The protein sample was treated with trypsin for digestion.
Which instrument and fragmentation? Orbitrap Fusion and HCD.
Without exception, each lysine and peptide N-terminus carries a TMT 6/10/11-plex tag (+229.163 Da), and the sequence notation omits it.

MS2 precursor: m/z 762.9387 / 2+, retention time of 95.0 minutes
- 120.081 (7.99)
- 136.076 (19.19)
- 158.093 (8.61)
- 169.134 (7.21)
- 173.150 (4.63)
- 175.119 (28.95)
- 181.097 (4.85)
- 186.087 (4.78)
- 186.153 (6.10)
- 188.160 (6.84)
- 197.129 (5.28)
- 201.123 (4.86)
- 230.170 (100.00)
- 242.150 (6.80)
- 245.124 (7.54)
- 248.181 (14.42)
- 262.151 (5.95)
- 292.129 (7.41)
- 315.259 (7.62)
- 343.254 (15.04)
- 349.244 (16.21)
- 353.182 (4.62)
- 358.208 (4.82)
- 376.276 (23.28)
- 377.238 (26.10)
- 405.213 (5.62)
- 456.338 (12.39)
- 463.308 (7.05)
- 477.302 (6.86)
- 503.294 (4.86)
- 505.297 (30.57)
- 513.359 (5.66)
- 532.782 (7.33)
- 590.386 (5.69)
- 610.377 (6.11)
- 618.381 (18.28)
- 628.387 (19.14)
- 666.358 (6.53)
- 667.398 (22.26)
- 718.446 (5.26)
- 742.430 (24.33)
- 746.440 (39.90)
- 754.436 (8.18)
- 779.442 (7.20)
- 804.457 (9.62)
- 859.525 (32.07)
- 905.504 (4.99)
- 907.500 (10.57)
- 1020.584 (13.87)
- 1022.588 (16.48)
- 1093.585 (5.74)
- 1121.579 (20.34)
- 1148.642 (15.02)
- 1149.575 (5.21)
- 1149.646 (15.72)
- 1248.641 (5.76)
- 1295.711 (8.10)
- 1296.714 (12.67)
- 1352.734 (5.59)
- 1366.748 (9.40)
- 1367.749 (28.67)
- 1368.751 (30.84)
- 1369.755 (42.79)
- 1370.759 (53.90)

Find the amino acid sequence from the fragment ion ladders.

The uncharged mass of the precursor at m/z 762.9387 (2+) is 1523.863 Da.

y ions, from the C-terminus, starting at water plus a proton (19.018):
y1 175.119: +156.101 = R
y2 262.151: +87.032 = S
y4 503.294: +241.143 = perhaps L/I + Q (order unknown)
y5 666.358: +163.064 = Y
y6 779.442: +113.084 = L/I
y7 907.500: +128.058 = Q
y8 1020.584: +113.084 = L/I
y9 1148.642: +128.058 = Q
The last y ion falls 376.23 short of MH+, which corresponds to F with the terminal +229.16

b ladder as read from the N-terminus, with a proton (1.007) as the base:
b1 377.238: +376.231 = F with the terminal +229.16
b2 505.297: +128.059 = Q
b3 618.381: +113.084 = L/I
b4 746.440: +128.059 = Q
b5 859.525: +113.085 = L/I
b6 1022.588: +163.063 = Y

Together the steps give FQLQLY{241.143}SR, with each open stretch written as its mass. Any L could be I.

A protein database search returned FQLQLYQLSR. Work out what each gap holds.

The gap of 241.143 is QL, calculated 241.143.
Its calculated mass is 1523.866 Da, and the precursor gives 1523.863.

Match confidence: 0.99
Identified fragments:
120.081  immonium F
136.076  immonium Y
158.093  y1-NH3
175.119  y1
230.170  intact tag
245.124  y2-NH3
262.151  y2
349.244  a1
358.208  y3-NH3
377.238  b1
405.213  internal QLY
477.302  a2
503.294  y4
505.297  b2
590.386  a3
618.381  b3
666.358  y5
718.446  a4
746.440  b4
779.442  y6
859.525  b5
907.500  y7
1020.584  y8
1022.588  b6
1148.642  y9
1149.646  y9 isotope